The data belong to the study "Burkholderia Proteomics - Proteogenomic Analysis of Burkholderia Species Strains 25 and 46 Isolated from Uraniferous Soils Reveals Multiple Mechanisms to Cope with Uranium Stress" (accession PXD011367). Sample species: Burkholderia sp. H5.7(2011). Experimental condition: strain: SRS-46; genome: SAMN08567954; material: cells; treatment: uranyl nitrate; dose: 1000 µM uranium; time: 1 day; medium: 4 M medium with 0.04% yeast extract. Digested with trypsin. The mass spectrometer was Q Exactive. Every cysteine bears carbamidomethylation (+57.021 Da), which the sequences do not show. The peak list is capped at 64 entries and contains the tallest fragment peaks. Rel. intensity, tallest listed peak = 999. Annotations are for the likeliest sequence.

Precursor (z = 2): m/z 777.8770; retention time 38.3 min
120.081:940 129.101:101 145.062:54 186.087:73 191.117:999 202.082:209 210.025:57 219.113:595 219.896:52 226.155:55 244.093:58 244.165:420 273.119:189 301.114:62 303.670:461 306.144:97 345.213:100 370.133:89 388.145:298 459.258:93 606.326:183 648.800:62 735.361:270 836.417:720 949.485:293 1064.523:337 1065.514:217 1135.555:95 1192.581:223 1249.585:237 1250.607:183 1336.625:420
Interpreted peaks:
ion	m/z
imm F	120.08
y1-H2O	129.10
SG internal	145.06
GGA internal	186.09
a2	191.12
SGG internal	202.08
b2	219.11
y2-H2O	226.16
GAD internal	244.09
y2	244.17
SGGA internal	273.12
GGAD internal	301.11
b3	306.14
y3	345.21
y4	459.26
y5	606.33
y6	735.36
y7	836.42
y8	949.49
y9	1064.52
y10	1135.56
y11	1192.58
y12	1249.59
y13	1336.63
Peptide candidates:
* AFSGGADITEFNTPK (prob. 99%)
Chemical formula: C69H103N17O24; Calculated mass: 1553.7362 Da; Matched intensity: 83%; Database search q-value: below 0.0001; Precursor neutral mass: 1553.739 Da; Residues the ladder does not order: A1-F2, P14-K15